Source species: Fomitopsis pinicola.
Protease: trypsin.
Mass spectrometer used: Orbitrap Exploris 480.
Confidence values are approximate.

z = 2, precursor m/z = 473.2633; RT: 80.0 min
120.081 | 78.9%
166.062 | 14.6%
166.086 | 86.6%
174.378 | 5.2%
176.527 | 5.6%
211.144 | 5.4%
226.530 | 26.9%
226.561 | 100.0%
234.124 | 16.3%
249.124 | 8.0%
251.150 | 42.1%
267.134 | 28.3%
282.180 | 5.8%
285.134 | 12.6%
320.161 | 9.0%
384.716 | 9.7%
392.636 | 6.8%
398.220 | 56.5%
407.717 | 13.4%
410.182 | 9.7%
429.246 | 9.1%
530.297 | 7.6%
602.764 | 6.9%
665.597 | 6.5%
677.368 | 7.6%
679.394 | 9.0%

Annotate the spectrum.
y1 +F (166.086); y2 +T (267.134); b2 +IH (251.150); b3 +F (398.220); b6 +PLA (679.394); y2-H2O (249.124); y3-H2O (320.161); y5-H2O (530.297); y6-H2O (677.368); y7-H2O^2 (407.717); internal-PL (211.144); internal-PLA (282.180); internal-HF (285.134); imm. F (120.081)

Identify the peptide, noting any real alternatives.
IHFPLATF - high

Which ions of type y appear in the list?
y1 and y2.

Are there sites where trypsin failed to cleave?
None were missed.

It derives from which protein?
Tubulin alpha chain (DAEQUDRAFT_722701, A0A165SVD7, Daedalea quercina), residues 264 to 271; number of other genes with the same peptide: 1.

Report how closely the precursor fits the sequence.
Calculation gives m/z 473.2633, hence an error of +0.1 ppm.